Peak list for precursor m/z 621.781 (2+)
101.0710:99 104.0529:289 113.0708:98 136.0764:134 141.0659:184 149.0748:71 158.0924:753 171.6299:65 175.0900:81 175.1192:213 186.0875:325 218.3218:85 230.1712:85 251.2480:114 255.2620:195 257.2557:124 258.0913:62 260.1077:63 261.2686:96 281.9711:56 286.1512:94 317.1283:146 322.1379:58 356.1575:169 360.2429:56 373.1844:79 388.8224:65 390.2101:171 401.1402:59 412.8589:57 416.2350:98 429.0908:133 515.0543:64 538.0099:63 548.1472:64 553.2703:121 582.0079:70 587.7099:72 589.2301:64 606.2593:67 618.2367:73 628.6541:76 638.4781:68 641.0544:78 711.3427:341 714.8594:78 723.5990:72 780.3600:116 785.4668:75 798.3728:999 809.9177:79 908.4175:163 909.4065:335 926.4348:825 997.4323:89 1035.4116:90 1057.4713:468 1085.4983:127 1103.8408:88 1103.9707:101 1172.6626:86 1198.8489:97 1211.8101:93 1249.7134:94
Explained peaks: 175.1192 = y1+, 390.2101 = y3+, 553.2703 = y4+, 711.3427 = y6+, 798.3728 = y7+, 926.4348 = y8+, 1057.4713 = y9+, 186.0875 = b2+, 317.1283 = b3+, 286.1512 = y2-NH3+, 373.1844 = y3-NH3+, 780.3600 = y7-H2O+, 908.4175 = y8-H2O+, 909.4065 = y8-NH3+, 158.0924 = a2+, 260.1077 = internal MQ, 322.1379 = internal GTY, 101.0710 = imm Q, 104.0529 = imm M, 136.0764 = imm Y
Matches:
* NAMQSGTYSQR (prob. 0.99)
PTMs: none | Formula: C49H79N17O19S | Explained intensity: 60% | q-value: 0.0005 | Species: Mytilus galloprovincialis

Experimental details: The sample analysed here came from Mytilus galloprovincialis. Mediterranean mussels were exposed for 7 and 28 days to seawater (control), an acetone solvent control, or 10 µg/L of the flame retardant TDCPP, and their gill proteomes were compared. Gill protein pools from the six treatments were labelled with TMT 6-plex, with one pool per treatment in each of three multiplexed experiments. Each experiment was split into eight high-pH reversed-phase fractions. The sample: run type: fraction series; material: gills; mixed conditions: control, solvent control (acetone) and TDCPP 10 µg/L at 7 and 28 days; extract: high pH reversed-phase peptide fraction; fraction: fraction 1. Cleaved with trypsin. Measurements were performed with LTQ Orbitrap Elite as the instrument.